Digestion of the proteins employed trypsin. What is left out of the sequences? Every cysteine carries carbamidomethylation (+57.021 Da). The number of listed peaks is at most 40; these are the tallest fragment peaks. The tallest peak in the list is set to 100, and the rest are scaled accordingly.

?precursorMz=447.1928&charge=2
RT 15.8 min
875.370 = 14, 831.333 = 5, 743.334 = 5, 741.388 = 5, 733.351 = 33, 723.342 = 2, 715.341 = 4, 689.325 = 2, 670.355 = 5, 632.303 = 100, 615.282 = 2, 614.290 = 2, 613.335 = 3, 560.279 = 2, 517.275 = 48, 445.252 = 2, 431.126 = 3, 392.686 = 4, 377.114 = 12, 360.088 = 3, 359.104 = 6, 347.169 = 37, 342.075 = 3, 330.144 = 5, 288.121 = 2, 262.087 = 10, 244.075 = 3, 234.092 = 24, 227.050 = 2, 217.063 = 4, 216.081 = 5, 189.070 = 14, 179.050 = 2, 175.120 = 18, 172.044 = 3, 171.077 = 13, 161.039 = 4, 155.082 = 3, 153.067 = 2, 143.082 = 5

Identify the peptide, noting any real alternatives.
1. CTDAVGDR 99%

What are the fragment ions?
  175.120 y1
  347.169 y3
  517.275 y5
  632.303 y6
  733.351 y7
  262.087 b2
  377.114 b3
  330.144 y3-NH3
  614.290 y6-H2O
  615.282 y6-NH3
  715.341 y7-H2O
  244.075 b2-H2O
  359.104 b3-H2O
  234.092 a2
  288.121 internal TDA

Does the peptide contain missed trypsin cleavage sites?
None present.